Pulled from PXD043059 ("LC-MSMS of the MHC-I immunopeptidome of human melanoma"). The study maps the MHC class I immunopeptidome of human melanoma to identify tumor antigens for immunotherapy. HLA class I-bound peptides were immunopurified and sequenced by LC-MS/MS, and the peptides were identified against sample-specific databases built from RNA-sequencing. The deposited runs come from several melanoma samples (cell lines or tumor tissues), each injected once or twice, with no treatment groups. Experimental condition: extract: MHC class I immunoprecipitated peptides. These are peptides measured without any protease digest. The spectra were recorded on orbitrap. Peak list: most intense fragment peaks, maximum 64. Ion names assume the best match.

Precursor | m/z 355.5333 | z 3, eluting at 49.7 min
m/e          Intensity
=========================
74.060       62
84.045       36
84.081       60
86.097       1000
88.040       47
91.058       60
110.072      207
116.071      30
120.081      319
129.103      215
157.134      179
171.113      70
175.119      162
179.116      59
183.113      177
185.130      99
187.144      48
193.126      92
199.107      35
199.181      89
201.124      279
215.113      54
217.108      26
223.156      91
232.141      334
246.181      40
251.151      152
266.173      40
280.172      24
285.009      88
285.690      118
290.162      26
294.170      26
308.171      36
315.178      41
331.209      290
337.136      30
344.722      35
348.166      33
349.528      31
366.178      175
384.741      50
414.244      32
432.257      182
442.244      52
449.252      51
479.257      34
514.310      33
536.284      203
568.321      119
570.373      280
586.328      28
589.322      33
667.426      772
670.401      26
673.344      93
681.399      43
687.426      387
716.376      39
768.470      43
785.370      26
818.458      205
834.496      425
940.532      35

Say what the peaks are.
- 74.060: imm(T)
- 86.097: imm(L/I)
- 88.040: a1
- 110.072: imm(H)
- 171.113: internal LG
- 175.119: y1
- 199.107: internal PT
- 201.124: a2
- 215.113: y2-17
- 223.156: internal IH-28
- 232.141: y2
- 251.151: internal IH
- 308.171: internal HLG
- 331.209: y3
- 348.166: b3-18
- 349.528: precursor-18^3+
- 366.178: b3
- 414.244: y4-18
- 432.257: y4
- 479.257: b4
- 536.284: b5
- 568.321: y6-18
- 586.328: y6
- 681.399: y7-18
- 716.376: b7-18
- 818.458: y8-18

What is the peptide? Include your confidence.
DIHLGPTVGR
Certainty: 0.99

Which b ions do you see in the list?
b3, b4 and b5.

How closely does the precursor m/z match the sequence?
The error is +0.6 ppm relative to the theoretical m/z of 355.5331.